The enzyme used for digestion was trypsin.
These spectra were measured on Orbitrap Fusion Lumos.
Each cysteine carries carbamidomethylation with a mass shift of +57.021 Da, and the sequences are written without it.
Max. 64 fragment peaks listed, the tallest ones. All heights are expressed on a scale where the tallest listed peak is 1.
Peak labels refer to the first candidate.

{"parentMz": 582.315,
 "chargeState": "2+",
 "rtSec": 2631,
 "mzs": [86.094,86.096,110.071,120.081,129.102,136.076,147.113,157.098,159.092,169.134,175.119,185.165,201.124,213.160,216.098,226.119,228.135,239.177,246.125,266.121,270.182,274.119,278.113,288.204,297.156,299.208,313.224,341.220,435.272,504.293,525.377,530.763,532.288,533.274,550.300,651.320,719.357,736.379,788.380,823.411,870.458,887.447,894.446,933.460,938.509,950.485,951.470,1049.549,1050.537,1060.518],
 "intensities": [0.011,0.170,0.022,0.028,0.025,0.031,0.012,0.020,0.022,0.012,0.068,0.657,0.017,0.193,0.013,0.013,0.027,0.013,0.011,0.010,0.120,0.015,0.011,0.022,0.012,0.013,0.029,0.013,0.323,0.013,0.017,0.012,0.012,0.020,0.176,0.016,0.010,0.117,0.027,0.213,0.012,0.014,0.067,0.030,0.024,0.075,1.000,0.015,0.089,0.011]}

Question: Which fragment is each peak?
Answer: [(951.470, "y8"), (185.165, "a2"), (435.272, "y3"), (823.411, "y6"), (213.160, "b2"), (550.300, "y4"), (86.096, "imm(L/I)"), (270.182, "b3"), (736.379, "y5"), (1050.537, "y9"), (175.119, "y1"), (894.446, "y7"), (933.460, "y8-H2O"), (313.224, "a4"), (120.081, "imm(F)"), (228.135, "internal VGA"), (129.102, "internal VG-CO"), (288.204, "y2"), (159.092, "imm(W)"), (157.098, "internal VG"), (533.274, "y4-NH3"), (274.119, "internal SW"), (216.098, "internal GAS"), (341.220, "b4"), (532.288, "y4-H2O"), (246.125, "internal SW-CO"), (719.357, "y5-NH3")]

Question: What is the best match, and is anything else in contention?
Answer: LVGASWN(+0.98)FIR
Match probability: 0.99